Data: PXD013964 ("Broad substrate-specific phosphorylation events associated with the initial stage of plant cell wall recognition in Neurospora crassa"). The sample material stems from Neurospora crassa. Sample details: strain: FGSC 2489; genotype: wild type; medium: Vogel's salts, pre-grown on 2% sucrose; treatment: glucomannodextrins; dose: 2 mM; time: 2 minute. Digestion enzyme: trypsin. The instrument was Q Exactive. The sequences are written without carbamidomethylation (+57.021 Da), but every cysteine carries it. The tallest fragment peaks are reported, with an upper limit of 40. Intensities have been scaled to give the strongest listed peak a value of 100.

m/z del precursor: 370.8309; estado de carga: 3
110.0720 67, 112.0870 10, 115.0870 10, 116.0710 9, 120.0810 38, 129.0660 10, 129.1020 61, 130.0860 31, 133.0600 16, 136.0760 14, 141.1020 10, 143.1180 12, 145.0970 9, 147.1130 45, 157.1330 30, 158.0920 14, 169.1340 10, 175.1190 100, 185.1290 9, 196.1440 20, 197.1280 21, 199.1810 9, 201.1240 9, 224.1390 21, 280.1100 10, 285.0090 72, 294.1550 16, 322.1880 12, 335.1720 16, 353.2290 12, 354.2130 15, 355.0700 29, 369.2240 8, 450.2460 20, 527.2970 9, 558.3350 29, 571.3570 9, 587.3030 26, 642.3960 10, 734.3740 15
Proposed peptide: TDCFHQFR 99%
Modifications: only the fixed ones | Chemical formula: C48H67N15O14S | Mass error: -0.4 ppm | Explained intensity: 36% | Backbone bonds with an ion: 5 of 7 | Source protein: Pre-mRNA splicing factor (NCU02716, Q7SGD3) | Position in protein: 367-374 | Neutral mass: 1109.471 Da
Peak assignments:
110.0720	immonium H
112.0870	immonium R-NH3
120.0810	immonium F
158.0920	y1-NH3
175.1190	y1
294.1550	y4++
322.1880	y2
450.2460	y3
587.3030	y4
734.3740	y5